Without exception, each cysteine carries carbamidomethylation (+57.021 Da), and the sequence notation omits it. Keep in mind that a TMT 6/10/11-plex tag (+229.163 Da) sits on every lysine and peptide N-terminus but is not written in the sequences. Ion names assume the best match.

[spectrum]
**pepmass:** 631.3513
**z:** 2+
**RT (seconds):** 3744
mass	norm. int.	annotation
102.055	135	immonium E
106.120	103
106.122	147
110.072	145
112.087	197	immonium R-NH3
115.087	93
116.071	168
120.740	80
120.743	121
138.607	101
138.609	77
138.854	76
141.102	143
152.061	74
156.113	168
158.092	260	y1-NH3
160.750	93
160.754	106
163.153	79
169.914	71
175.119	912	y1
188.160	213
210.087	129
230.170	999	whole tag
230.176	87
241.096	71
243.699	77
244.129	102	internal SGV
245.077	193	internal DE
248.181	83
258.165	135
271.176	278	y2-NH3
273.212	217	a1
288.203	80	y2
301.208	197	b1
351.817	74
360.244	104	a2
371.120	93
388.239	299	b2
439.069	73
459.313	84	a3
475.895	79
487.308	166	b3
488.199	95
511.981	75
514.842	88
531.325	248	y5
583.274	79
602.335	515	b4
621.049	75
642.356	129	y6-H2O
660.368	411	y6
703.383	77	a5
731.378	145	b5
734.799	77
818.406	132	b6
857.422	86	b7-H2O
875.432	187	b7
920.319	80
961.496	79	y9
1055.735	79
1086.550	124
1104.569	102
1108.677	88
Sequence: ASVDESGVLR (confident, 99%)
Molecular formula: C50[13C]4H93N14[15N]O19; Intensity explained: 61%; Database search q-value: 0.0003; Protein: RE25260p (CG2396, Q8SXT6); Location: 20-29; Protein's organism: Drosophila melanogaster; Cleavage: one end was not made by the enzyme; Residues the ladder does not order: none

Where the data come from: Sample source (organism): Drosophila melanogaster. Sample details: material: whole embryos; time: 3-5 h after egg laying (post-MZT); extract: iPOND streptavidin pull-down of EdU-labelled nascent chromatin; multiplexed conditions: EdU pulse and thymidine chase replicates. Proteins were cut into peptides with trypsin. How were the ions fragmented? By HCD.